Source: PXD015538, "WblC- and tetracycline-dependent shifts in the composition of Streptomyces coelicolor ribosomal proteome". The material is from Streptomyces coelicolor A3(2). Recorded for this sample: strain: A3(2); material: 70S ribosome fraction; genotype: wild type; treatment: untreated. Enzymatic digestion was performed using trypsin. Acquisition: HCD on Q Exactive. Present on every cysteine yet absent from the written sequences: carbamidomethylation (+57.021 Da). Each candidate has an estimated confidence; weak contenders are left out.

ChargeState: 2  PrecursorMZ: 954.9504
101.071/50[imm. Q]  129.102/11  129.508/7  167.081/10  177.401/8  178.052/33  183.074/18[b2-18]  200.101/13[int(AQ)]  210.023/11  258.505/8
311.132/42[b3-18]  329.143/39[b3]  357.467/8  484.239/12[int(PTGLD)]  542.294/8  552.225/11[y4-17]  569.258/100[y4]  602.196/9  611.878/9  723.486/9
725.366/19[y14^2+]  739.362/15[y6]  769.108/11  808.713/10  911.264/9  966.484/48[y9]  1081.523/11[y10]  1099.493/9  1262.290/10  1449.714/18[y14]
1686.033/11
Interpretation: EAQMPTGLDGGIGIPHCR 90%
PTMs: only the fixed ones; Elemental formula: C79H129N25O26S2; Monoisotopic mass: 1907.8982 Da; Mass error: -6.3 ppm; Share of listed intensity explained: 67%; Backbone bonds with an ion: 6 of 17; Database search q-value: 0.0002; Protein: Fructose-specific permease (SCO3196, Q9KYU9); Species: Streptomyces coelicolor; Order not fixed by the main ion series: E1-Q3, P5-L8, G10-I12, G13-I14, P15-R18